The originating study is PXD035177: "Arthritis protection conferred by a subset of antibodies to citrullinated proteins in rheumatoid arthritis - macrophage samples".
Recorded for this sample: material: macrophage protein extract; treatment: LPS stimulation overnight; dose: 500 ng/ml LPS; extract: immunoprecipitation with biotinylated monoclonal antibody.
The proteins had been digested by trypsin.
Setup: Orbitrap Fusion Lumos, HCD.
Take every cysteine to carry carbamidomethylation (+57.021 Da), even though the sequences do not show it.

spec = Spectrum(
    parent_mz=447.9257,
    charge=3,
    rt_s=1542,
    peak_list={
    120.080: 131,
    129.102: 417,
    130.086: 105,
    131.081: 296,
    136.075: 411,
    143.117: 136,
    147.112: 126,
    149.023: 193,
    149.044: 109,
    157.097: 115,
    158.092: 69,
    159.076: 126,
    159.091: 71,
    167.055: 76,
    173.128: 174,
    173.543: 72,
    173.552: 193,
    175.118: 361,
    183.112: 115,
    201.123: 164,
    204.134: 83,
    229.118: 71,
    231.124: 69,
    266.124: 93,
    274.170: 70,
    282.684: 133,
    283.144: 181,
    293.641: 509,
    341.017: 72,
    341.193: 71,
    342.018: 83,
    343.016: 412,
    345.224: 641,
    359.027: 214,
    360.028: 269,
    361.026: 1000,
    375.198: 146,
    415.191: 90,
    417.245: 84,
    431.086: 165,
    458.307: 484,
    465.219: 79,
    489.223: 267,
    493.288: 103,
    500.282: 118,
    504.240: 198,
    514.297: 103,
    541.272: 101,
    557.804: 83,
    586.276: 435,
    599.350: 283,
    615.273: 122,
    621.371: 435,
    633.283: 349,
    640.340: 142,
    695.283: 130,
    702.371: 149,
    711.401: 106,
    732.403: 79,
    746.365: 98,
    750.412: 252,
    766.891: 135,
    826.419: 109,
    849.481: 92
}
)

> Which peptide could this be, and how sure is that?
  VKHQVEYLGLR | high, 99%

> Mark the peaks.
345.224 (y3) | 458.307 (y4) | 621.371 (y5) | 136.075 (Y immonium) | 175.118 (y1) | 750.412 (y6) | 493.288 (b4) | 849.481 (y7) | 557.804 (y9++) | 732.403 (y6-H2O) | 158.092 (y1-NH3)
Another precursor seems to contribute: GSNKLVIEEAER (3+), giving 375.198 (y3) | 500.282 (b5) | 504.240 (y4) | 599.350 (b6) | 633.283 (y5) | 746.365 (y6)